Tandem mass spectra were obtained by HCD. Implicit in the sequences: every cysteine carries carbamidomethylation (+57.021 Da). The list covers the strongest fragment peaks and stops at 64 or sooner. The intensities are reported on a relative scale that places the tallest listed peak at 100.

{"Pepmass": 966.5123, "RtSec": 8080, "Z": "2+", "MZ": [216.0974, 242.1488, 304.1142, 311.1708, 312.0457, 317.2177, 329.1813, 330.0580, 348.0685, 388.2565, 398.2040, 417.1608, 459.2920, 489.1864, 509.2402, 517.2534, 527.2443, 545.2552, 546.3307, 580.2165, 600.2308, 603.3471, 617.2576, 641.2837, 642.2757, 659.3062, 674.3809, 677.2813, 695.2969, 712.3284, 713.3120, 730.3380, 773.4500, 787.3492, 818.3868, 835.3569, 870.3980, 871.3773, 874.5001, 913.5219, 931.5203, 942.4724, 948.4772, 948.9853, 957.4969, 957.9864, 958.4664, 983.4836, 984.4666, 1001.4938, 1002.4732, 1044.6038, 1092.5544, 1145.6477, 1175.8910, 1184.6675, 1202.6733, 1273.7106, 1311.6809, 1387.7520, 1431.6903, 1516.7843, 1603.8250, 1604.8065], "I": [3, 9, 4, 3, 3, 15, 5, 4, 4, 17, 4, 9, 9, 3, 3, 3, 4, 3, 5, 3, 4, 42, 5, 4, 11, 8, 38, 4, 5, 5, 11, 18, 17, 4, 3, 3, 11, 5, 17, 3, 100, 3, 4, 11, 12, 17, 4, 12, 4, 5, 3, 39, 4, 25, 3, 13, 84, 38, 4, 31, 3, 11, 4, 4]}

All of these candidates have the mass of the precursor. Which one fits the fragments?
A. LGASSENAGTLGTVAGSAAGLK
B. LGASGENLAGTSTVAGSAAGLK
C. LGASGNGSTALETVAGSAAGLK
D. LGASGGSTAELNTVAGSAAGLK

The peptide is LGASSENAGTLGTVAGSAAGLK (A). Match counts for b and y ions: 23 for A, 11 for B, 11 for C and 11 for D.

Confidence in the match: very high
Explained peaks: y3 = 317.2177 | y4 = 388.2565 | y5 = 459.2920 | y6 = 546.3307 | y7 = 603.3471 | y8 = 674.3809 | y9 = 773.4500 | y10 = 874.5001 | y11 = 931.5203 | y12 = 1044.6038 | y13 = 1145.6477 | y14 = 1202.6733 | y15 = 1273.7106 | y16 = 1387.7520 | y17 = 1516.7843 | y18 = 1603.8250 | b3 = 242.1488 | b4 = 329.1813 | b6 = 545.2552 | b7 = 659.3062 | b8 = 730.3380 | b9 = 787.3492 | b11 = 1001.4938 | y11-H2O = 913.5219 | y14-H2O = 1184.6675 | b4-H2O = 311.1708 | b5-H2O = 398.2040 | b6-H2O = 527.2443 | b7-H2O = 641.2837 | b7-NH3 = 642.2757 | b8-H2O = 712.3284 | b8-NH3 = 713.3120 | b10-H2O = 870.3980 | b10-NH3 = 871.3773 | b11-H2O = 983.4836 | b11-NH3 = 984.4666 | precursor-H2O++ = 957.4969 | precursor-NH3++ = 957.9864 | internal GAS = 216.0974 | internal SSE = 304.1142